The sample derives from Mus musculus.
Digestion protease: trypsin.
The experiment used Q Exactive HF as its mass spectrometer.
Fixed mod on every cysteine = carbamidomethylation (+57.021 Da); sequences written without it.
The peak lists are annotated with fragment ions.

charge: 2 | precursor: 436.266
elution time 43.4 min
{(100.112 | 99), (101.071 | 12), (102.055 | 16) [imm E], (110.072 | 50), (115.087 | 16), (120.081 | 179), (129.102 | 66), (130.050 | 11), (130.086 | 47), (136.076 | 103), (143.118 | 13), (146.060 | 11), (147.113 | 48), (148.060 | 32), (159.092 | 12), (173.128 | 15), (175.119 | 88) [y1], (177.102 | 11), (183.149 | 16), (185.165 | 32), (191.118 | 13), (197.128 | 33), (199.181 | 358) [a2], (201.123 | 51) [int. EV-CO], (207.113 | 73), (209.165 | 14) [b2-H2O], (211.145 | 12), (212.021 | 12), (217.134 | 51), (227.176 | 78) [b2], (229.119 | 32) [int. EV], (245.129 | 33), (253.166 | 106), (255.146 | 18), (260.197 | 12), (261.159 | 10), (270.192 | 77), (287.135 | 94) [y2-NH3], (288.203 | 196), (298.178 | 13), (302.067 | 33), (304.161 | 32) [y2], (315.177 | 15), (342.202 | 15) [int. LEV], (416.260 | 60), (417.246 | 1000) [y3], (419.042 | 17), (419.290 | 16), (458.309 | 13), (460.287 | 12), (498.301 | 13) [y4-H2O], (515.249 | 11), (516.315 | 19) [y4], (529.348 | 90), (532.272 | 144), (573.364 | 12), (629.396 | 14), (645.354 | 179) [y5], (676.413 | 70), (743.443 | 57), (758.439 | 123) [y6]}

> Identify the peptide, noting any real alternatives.
LLEVIER (confidence 0.99)

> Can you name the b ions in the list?
b2.

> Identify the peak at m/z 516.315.
The peak at m/z 516.315 belongs to y4, i.e. the last 4 residues (VIER), charge 1+.

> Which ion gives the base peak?
m/z 417.246 is assigned as y3, that is, the last 3 residues (IER), charge 1+.

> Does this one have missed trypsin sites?
Missed cleavages: none.